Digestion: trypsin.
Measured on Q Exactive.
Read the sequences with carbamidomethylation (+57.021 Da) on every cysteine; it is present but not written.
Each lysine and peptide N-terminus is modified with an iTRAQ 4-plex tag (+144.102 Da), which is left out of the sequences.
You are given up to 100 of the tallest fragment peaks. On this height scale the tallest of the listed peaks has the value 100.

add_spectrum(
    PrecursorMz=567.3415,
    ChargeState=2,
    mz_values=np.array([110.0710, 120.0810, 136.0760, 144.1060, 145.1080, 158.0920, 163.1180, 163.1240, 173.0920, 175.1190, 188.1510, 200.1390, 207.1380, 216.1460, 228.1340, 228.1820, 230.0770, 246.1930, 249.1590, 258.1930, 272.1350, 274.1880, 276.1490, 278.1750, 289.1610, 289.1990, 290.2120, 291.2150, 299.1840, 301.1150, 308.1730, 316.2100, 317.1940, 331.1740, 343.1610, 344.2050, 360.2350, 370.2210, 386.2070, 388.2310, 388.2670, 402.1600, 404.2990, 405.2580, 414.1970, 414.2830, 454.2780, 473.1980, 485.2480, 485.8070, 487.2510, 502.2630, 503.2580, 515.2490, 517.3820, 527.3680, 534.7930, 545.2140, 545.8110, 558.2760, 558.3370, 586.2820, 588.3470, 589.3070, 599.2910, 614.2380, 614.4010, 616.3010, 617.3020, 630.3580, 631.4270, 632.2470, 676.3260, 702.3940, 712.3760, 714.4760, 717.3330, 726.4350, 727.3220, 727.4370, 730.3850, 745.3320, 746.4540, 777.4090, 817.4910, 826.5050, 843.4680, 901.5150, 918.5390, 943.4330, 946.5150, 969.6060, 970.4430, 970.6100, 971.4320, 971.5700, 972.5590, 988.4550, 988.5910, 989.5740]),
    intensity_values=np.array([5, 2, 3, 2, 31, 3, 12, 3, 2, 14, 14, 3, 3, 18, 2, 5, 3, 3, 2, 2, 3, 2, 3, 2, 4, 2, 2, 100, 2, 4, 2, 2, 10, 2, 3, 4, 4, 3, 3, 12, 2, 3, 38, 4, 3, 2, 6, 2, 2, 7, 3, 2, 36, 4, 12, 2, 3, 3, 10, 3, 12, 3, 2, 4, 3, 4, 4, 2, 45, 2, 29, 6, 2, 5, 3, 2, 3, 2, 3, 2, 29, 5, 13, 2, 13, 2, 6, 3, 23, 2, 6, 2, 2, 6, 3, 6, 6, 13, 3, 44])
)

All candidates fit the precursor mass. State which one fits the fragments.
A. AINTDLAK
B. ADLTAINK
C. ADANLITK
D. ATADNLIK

ATADNLIK (D). b and y ion matches: 4 for A, 6 for B, 5 for C and 14 for D.

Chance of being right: 0.99
Assignments: 145.1080 [whole tag], 173.0920 [internal-TA], 188.1510 [a1], 200.1390 [internal-NL-CO], 216.1460 [b1], 228.1340 [internal-NL], 230.0770 [internal-DN], 274.1880 [y1-NH3], 289.1990 [a2], 291.2150 [y1], 299.1840 [b2-H2O], 301.1150 [internal-ADN], 317.1940 [b2], 343.1610 [internal-DNL], 360.2350 [a3], 370.2210 [b3-H2O], 388.2310 [b3], 402.1600 [internal-TADN], 404.2990 [y2], 414.1970 [internal-ADNL], 485.2480 [b4-H2O], 503.2580 [b4], 517.3820 [y3], 558.3370 [parent-H2O²⁺], 589.3070 [a5], 599.2910 [b5-H2O], 614.4010 [y4-NH3], 617.3020 [b5], 631.4270 [y4], 702.3940 [a6], 712.3760 [b6-H2O], 730.3850 [b6], 746.4540 [y5], 817.4910 [y6], 843.4680 [b7], 901.5150 [y7-NH3], 918.5390 [y7]